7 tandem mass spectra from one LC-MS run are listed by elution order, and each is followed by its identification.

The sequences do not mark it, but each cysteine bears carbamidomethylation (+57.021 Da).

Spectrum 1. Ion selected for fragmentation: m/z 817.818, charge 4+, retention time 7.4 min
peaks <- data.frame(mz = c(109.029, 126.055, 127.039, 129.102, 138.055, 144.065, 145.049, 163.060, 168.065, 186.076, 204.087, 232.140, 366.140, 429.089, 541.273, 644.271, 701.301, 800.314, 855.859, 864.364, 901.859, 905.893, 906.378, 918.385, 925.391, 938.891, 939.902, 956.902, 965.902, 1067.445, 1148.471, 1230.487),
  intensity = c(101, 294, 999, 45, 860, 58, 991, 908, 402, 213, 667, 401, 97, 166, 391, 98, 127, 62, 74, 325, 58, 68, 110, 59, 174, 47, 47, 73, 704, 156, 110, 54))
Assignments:
138.055	HexNAc fragment oxonium
144.065	HexNAc fragment oxonium
168.065	HexNAc-2H2O oxonium
186.076	HexNAc-H2O oxonium
204.087	HexNAc oxonium
232.140	y2
366.140	HexHexNAc oxonium
541.273	y5
644.271	Y1^3
701.301	y6
800.314	y14^2
864.364	Y0^2
925.391	y8
965.902	Y1^2
1067.445	Y2^2
1148.471	Y3^2
Sequence: KPCN[Glycan:HexNAc2Hex7]TSDSHCPPDGR, 90%
PTMs: an N-glycan of composition HexNAc2Hex7 on N4
Monoisotopic mass: 3267.2437 Da
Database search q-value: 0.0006
Precursor neutral mass: 3267.243 Da

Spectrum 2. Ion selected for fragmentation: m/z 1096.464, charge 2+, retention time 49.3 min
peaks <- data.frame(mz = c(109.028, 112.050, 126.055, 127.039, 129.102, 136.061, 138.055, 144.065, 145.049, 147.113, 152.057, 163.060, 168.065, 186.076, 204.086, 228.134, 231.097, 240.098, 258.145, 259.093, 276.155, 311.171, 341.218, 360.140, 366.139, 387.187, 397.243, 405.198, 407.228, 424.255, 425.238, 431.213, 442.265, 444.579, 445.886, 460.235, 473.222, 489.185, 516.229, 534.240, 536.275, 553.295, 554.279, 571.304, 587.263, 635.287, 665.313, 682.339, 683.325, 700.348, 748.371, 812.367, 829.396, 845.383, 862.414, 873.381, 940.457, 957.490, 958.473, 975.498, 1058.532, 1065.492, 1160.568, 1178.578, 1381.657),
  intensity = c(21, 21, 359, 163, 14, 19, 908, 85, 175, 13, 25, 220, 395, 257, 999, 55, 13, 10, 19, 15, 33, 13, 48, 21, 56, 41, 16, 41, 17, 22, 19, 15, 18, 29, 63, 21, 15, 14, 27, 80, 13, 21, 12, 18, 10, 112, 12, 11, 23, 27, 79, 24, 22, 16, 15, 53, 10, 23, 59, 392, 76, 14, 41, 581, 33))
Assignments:
129.102	y1-H2O
138.055	HexNAc fragment oxonium
144.065	HexNAc fragment oxonium
147.113	y1
168.065	HexNAc-2H2O oxonium
186.076	HexNAc-H2O oxonium
204.086	HexNAc oxonium
228.134	b2
231.097	internal TE
258.145	y2-H2O
259.093	internal EE
276.155	y2
341.218	b3
360.140	internal TEE
366.139	HexHexNAc oxonium
387.187	y3-H2O
405.198	y3
424.255	b4-H2O
425.238	b4-NH3
442.265	b4
473.222	internal LTEE
489.185	internal TEEE
516.229	y4-H2O
534.240	y4
553.295	b5-H2O
554.279	b5-NH3
571.304	b5
635.287	y5
682.339	b6-H2O
683.325	b6-NH3
700.348	b6
748.371	y6
812.367	b7-NH3
829.396	b7
845.383	y7-NH3
862.414	y7
975.498	Y0
1178.578	Y1
1381.657	Y2
Sequence: LN[Glycan:HexNAc2Hex5]LTEEEK, 90%
PTMs: an N-glycan of composition HexNAc2Hex5 on N2
Monoisotopic mass: 2190.9149 Da
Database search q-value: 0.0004
Precursor neutral mass: 2190.913 Da

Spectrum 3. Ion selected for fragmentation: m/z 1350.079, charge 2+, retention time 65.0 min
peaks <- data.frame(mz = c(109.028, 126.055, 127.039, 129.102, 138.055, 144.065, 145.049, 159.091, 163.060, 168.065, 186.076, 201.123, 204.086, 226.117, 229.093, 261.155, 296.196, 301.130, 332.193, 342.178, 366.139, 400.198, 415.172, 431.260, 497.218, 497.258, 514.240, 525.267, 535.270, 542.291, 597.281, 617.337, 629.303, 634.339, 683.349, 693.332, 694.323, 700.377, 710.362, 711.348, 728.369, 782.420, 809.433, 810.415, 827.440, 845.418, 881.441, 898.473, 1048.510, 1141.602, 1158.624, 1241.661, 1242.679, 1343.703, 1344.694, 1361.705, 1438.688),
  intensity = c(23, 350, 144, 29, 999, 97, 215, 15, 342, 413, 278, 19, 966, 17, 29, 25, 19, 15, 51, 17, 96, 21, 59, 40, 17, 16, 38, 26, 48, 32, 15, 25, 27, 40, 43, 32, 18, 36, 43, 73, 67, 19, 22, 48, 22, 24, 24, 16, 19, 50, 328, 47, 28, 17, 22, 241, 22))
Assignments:
129.102	y1-H2O
138.055	HexNAc fragment oxonium
144.065	HexNAc fragment oxonium
159.091	imm(W)
168.065	HexNAc-2H2O oxonium
186.076	HexNAc-H2O oxonium
201.123	b2
204.086	HexNAc oxonium
229.093	internal NN
261.155	y2
296.196	b3-H2O
301.130	internal NW
332.193	y3
342.178	internal INN
366.139	HexHexNAc oxonium
400.198	internal NWV
415.172	internal NNW
431.260	y4
514.240	internal NNWV
525.267	b5-NH3
542.291	b5
617.337	y5
700.377	a6
710.362	b6-H2O
711.348	b6-NH3
728.369	b6
809.433	b7-H2O
810.415	b7-NH3
827.440	b7
845.418	y7
881.441	b8-NH3
898.473	b8
1158.624	Y0
1361.705	Y1
Sequence: VTINNWVAN[Glycan:HexNAc2Hex7]K, 90%
PTMs: an N-glycan of composition HexNAc2Hex7 on N9
Monoisotopic mass: 2698.1478 Da
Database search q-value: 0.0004
Precursor neutral mass: 2698.143 Da

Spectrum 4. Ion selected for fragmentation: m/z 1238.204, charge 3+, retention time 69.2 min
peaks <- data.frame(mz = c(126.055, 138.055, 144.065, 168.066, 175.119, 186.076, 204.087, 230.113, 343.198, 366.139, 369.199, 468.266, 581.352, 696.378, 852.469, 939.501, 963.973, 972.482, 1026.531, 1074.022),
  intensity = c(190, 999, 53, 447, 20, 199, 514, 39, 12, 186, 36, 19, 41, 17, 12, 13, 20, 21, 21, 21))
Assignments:
138.055	HexNAc fragment oxonium
144.065	HexNAc fragment oxonium
168.066	HexNAc-2H2O oxonium
175.119	y1
186.076	HexNAc-H2O oxonium
204.087	HexNAc oxonium
230.113	b2
343.198	b3
366.139	HexHexNAc oxonium
369.199	y3
468.266	y4
581.352	y5
696.378	y6
852.469	y8
939.501	y9
972.482	Y0^2
1026.531	y10
1074.022	Y1^2
Sequence: TQLTCSLNSSGVDIVGHR plus an N-glycan near 1769 Da; its composition is open, 90%
Precursor neutral mass: 3711.590 Da

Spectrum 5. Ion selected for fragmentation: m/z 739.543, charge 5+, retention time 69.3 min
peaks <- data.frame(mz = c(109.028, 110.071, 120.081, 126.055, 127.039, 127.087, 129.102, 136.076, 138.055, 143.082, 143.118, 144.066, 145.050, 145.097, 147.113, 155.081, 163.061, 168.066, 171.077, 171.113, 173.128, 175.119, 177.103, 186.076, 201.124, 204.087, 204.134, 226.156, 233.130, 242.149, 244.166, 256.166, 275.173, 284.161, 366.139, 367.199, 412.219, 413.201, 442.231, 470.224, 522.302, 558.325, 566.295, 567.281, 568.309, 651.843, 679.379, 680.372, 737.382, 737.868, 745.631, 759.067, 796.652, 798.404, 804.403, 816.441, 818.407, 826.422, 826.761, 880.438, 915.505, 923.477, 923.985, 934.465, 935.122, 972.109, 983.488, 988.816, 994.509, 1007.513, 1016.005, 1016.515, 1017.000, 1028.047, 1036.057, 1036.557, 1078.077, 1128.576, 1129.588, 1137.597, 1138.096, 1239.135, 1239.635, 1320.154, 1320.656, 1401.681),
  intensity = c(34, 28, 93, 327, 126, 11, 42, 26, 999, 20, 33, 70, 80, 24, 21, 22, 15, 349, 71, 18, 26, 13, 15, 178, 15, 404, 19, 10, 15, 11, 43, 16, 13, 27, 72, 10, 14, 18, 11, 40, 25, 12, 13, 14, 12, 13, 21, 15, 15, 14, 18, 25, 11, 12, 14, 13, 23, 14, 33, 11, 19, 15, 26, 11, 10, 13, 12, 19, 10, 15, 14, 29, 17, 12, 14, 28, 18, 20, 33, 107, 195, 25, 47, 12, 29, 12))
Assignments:
110.071	imm(H)
129.102	y1-H2O
138.055	HexNAc fragment oxonium
144.066	HexNAc fragment oxonium
147.113	y1
168.066	HexNAc-2H2O oxonium
173.128	a2
186.076	HexNAc-H2O oxonium
201.124	b2
204.087	HexNAc oxonium
226.156	y2-H2O
244.166	y2
256.166	internal VGV
366.139	HexHexNAc oxonium
367.199	y10^3
412.219	internal VSQP
442.231	y4-NH3
558.325	y5
566.295	b5
679.379	b6
816.441	b7
826.422	Y2^3
826.761	Y2^3 M+1
880.438	Y3^3
915.505	b8
934.465	Y4^3
983.488	y9-NH3
1036.057	Y0^2
1036.557	Y0^2 M+1
1137.597	Y1^2
1138.096	Y1^2 M+1
1239.135	Y2^2
1239.635	Y2^2 M+1
1320.154	Y3^2
1320.656	Y3^2 M+1
Sequence: SLLDHLHVGVGRDN[Glycan:HexNAc4Hex5]VSQPK, 90%
PTMs: an N-glycan of composition HexNAc4Hex5 on N14
Monoisotopic mass: 3692.6786 Da
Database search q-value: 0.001
Precursor neutral mass: 3692.679 Da

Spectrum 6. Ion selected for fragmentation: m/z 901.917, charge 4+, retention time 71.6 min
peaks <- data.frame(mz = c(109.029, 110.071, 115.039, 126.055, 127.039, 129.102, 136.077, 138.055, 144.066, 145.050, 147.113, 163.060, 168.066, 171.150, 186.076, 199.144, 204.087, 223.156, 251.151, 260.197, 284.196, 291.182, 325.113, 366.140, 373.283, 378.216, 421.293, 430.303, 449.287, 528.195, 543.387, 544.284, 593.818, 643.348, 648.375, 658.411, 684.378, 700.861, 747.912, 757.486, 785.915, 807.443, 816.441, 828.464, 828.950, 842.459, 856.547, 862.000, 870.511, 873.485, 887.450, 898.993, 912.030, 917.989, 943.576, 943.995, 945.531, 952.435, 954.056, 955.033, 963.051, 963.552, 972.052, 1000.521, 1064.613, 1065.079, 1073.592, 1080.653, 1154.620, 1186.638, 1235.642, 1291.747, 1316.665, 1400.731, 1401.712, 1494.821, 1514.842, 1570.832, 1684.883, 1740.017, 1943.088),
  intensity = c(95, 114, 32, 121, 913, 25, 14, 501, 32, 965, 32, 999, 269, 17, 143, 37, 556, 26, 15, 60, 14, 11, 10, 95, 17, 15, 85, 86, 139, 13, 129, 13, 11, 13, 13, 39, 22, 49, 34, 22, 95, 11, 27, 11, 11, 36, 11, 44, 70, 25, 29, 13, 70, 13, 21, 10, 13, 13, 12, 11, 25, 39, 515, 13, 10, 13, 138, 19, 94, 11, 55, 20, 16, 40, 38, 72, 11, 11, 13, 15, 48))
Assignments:
110.071	imm(H)
129.102	y1-H2O
138.055	HexNAc fragment oxonium
144.066	HexNAc fragment oxonium
147.113	y1
168.066	HexNAc-2H2O oxonium
171.150	a2
186.076	HexNAc-H2O oxonium
199.144	b2
204.087	HexNAc oxonium
223.156	internal LH-CO
251.151	internal LH
260.197	y2
284.196	internal IGL
366.140	HexHexNAc oxonium
373.283	y3
421.293	a4
430.303	y4
449.287	b4
528.195	Hex2HexNAc oxonium
543.387	y5
643.348	b6-NH3
648.375	Y1^3
658.411	y6
684.378	b13^2
757.486	y7
856.547	y8
870.511	Y0^2
943.576	y9
972.052	Y1^2
1064.613	b10-H2O
1073.592	Y2^2
1080.653	y10
1154.620	Y3^2
1235.642	Y4^2
1291.747	y12
1316.665	Y5^2
1740.017	Y0
1943.088	Y1
Sequence: VVLHPN[Glycan:HexNAc2Hex9]HSVVDIGLIK, 90%
PTMs: an N-glycan of composition HexNAc2Hex9 on N6
Monoisotopic mass: 3603.6436 Da
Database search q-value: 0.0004
Precursor neutral mass: 3603.639 Da

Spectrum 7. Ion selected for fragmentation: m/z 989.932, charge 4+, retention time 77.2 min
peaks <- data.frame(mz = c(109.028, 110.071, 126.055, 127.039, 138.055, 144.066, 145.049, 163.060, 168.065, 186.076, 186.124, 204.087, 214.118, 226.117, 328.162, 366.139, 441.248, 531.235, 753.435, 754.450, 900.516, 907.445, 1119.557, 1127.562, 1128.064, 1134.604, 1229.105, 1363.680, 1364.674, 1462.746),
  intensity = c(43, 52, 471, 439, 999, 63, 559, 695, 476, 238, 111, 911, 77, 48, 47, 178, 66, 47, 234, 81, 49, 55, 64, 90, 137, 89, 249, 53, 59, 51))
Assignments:
138.055	HexNAc fragment oxonium
144.066	HexNAc fragment oxonium
168.065	HexNAc-2H2O oxonium
186.076	HexNAc-H2O oxonium
186.124	a2
204.087	HexNAc oxonium
214.118	b2
226.117	internal PQ
328.162	b3
366.139	HexHexNAc oxonium
441.248	b4
753.435	y6
900.516	y7
907.445	y15^2
1127.562	Y0^2
1128.064	Y0^2 M+1
1134.604	y9
1229.105	Y1^2
1363.680	y11
1364.674	y11 M+1
1462.746	y12
Sequence: NVNISYTVNDSFFPQRPQK and an N-glycan of composition HexNAc2Hex8 (+1702.581 Da), position not fixed by the fragments, 90%
Precursor neutral mass: 3955.699 Da

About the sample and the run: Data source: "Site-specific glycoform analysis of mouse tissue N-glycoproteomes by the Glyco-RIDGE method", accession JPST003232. Sample: Mus musculus. The sample: material: liver. The proteins were cleaved with trypsin. Data acquired on LTQ Orbitrap Velos.